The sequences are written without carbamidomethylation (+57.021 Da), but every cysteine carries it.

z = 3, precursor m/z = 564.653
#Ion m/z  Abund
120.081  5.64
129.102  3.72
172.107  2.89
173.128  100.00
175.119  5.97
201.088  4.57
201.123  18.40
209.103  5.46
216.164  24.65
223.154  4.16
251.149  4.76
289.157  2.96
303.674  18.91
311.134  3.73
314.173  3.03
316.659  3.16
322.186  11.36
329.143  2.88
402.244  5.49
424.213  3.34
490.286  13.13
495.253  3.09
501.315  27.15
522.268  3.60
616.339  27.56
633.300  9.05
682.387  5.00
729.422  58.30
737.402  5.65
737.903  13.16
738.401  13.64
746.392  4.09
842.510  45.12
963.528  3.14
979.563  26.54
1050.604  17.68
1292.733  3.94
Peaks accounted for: a_2 at 173.128, y_1 at 175.119, internal AE at 201.088, b_2 at 201.123, internal AH at 209.103, internal HI-CO at 223.154, internal HI at 251.149, y_2 at 289.157, internal QAE-H2O at 311.134, internal AEL at 314.173, internal LAH at 322.186, internal QAE at 329.143, y_3 at 402.244, y_8++ at 490.286, y_4 at 501.315, y_5 at 616.339, y_12++ at 682.387, y_6 at 729.422, y_13-H2O++ at 737.402, y_13-NH3++ at 737.903, y_13-NH3++ isotope at 738.401, y_7 at 842.510, b_9 at 963.528, y_8 at 979.563, y_9 at 1050.604, y_11 at 1292.733
Call: SLQAELAHIIDVINR (prob. 0.99)
Mods: none | Formula: C74H126N22O23 | Bonds covered: 12 of 14 | Source protein: DNA mismatch repair protein MutL (mutL, Q8DRX0)

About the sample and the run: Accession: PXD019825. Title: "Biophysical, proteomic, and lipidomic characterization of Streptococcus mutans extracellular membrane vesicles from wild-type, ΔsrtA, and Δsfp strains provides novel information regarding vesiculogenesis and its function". Taxon: Streptococcus mutans serotype C. Conditions of this sample: material: cytoplasmic membrane; medium: Terleckyj defined medium; genotype: wild type. Protein cleavage by trypsin. Analysis was carried out on Q Exactive HF.